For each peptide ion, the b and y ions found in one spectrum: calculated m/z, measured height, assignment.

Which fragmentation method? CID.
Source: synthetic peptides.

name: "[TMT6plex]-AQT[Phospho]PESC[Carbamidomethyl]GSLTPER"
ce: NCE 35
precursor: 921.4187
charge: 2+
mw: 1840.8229
msms:
  - [301.207, 4, "b1"]
  - [401.214, 6, "y3"]
  - [429.266, 5, "b2"]
  - [502.262, 3, "y4"]
  - [610.280, 2, "b3"]
  - [615.346, 2, "y5"]
  - [616.782, 1, "y11^2"]
  - [702.378, 4, "y6"]
  - [759.400, 3, "y7"]
  - [836.375, 10, "b5"]
  - [1006.462, 12, "y9"]
  - [1232.558, 100, "y11"]
  - [1413.572, 1, "y12"]
  - [1441.623, 1, "b11"]
  - [1667.719, 1, "b13"]

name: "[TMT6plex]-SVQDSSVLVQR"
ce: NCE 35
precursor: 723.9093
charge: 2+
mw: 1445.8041
msms:
  - [303.178, 2, "y2"]
  - [317.202, 10, "b1"]
  - [402.246, 4, "y3"]
  - [416.271, 11, "b2"]
  - [515.330, 5, "y4"]
  - [516.278, 2, "y9^2"]
  - [544.329, 10, "b3"]
  - [614.398, 4, "y5"]
  - [659.356, 93, "b4"]
  - [701.430, 10, "y6"]
  - [746.388, 4, "b5"]
  - [788.462, 100, "y7"]
  - [833.420, 11, "b6"]
  - [903.489, 12, "y8"]
  - [932.489, 21, "b7"]
  - [1031.548, 15, "y9"]
  - [1045.573, 22, "b8"]
  - [1130.616, 12, "y10"]
  - [1144.641, 16, "b9"]
  - [1272.700, 13, "b10"]

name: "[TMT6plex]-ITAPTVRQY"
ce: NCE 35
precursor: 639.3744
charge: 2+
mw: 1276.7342
msms:
  - [310.140, 2, "y2"]
  - [343.254, 33, "b1"]
  - [444.302, 23, "b2"]
  - [466.241, 4, "y3"]
  - [484.808, 86, "b7^2"]
  - [515.339, 44, "b3"]
  - [548.837, 39, "b8^2"]
  - [565.309, 5, "y4"]
  - [612.392, 2, "b4"]
  - [666.357, 1, "y5"]
  - [713.440, 24, "b5"]
  - [763.410, 48, "y6"]
  - [812.508, 24, "b6"]
  - [834.447, 23, "y7"]
  - [935.495, 100, "y8"]
  - [968.609, 2, "b7"]

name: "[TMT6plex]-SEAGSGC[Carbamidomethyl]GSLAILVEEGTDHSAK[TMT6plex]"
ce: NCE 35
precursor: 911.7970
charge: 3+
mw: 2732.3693
msms:
  - [317.202, 9, "b1"]
  - [336.206, 16, "y4^2"]
  - [376.276, 48, "y1"]
  - [393.719, 3, "y5^2"]
  - [444.243, 6, "y6^2"]
  - [446.245, 30, "b2"]
  - [447.313, 54, "y2"]
  - [472.754, 36, "y7^2"]
  - [517.282, 28, "b3"]
  - [534.345, 94, "y3"]
  - [537.275, 14, "y8^2"]
  - [574.303, 25, "b4"]
  - [601.796, 14, "y9^2"]
  - [651.330, 35, "y10^2"]
  - [661.335, 28, "b5"]
  - [671.404, 97, "y4"]
  - [707.872, 42, "y11^2"]
  - [718.357, 23, "b6"]
  - [764.414, 17, "y12^2"]
  - [786.431, 49, "y5"]
  - [799.933, 14, "y13^2"]
  - [856.475, 9, "y14^2"]
  - [878.388, 32, "b7"]
  - [887.478, 36, "y6"]
  - [899.991, 54, "y15^2"]
  - [928.502, 3, "y16^2"]
  - [935.409, 17, "b8"]
  - [944.500, 97, "y7"]
  - [1022.441, 45, "b9"]
  - [1037.028, 13, "y18^2"]
  - [1073.542, 54, "y8"]
  - [1080.544, 3, "y19^2"]
  - [1100.523, 41, "b20^2"]
  - [1109.055, 12, "y20^2"]
  - [1135.525, 43, "b10"]
  - [1144.573, 46, "y21^2"]
  - [1179.558, 36, "b22^2"]
  - [1202.585, 80, "y9"]
  - [1206.562, 100, "b11"]
  - [1209.094, 9, "y22^2"]
  - [1301.653, 54, "y10"]
  - [1319.646, 71, "b12"]
  - [1414.738, 39, "y11"]
  - [1432.730, 29, "b13"]
  - [1527.822, 7, "y12"]
  - [1531.799, 25, "b14"]
  - [1598.859, 4, "y13"]
  - [1660.841, 13, "b15"]
  - [1789.884, 12, "b16"]
  - [1846.905, 3, "b17"]
  - [1947.953, 4, "b18"]

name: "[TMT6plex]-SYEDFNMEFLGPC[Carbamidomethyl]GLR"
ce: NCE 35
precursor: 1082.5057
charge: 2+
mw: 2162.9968
msms:
  - [480.266, 12, "b2"]
  - [602.308, 31, "y5"]
  - [609.308, 25, "b3"]
  - [659.329, 88, "y6"]
  - [720.842, 12, "y12^2"]
  - [724.335, 100, "b4"]
  - [772.413, 31, "y7"]
  - [778.355, 6, "y13^2"]
  - [842.877, 88, "y14^2"]
  - [871.404, 19, "b5"]
  - [919.482, 50, "y8"]
  - [924.408, 12, "y15^2"]
  - [985.446, 31, "b6"]
  - [1048.524, 38, "y9"]
  - [1116.487, 12, "b7"]
  - [1179.565, 19, "y10"]
  - [1245.530, 44, "b8"]
  - [1293.608, 25, "y11"]
  - [1392.598, 38, "b9"]
  - [1440.676, 81, "y12"]
  - [1505.682, 25, "b10"]
  - [1555.703, 19, "y13"]
  - [1562.703, 19, "b11"]
  - [1684.746, 6, "y14"]
  - [1847.809, 12, "y15"]
  - [1989.892, 19, "b15"]

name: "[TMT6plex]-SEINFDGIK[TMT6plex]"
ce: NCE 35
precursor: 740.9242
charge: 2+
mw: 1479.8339
msms:
  - [317.202, 4, "b1"]
  - [331.208, 1, "y4^2"]
  - [376.276, 21, "y1"]
  - [446.245, 22, "b2"]
  - [489.360, 4, "y2"]
  - [546.381, 100, "y3"]
  - [559.329, 11, "b3"]
  - [582.827, 4, "y8^2"]
  - [661.408, 16, "y4"]
  - [673.372, 14, "b4"]
  - [808.477, 8, "y5"]
  - [820.440, 6, "b5"]
  - [922.520, 16, "y6"]
  - [935.467, 100, "b6"]
  - [992.489, 8, "b7"]
  - [1035.604, 12, "y7"]
  - [1105.573, 11, "b8"]
  - [1164.646, 4, "y8"]

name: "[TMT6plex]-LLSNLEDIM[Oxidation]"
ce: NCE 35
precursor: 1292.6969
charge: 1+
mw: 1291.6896
msms:
  - [456.338, 4, "b2"]
  - [543.370, 4, "b3"]
  - [657.413, 10, "b4"]
  - [770.497, 14, "b5"]
  - [899.540, 23, "b6"]
  - [1014.567, 100, "b7"]
  - [1127.651, 76, "b8"]

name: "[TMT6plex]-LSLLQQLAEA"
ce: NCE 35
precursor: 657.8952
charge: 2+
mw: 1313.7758
msms:
  - [219.098, 14, "y2"]
  - [290.135, 14, "y3"]
  - [343.254, 36, "b1"]
  - [403.219, 14, "y4"]
  - [430.286, 14, "b2"]
  - [531.277, 29, "y5"]
  - [543.370, 71, "b3"]
  - [784.513, 43, "b5"]
  - [912.572, 57, "b6"]
  - [1025.656, 71, "b7"]
  - [1096.693, 100, "b8"]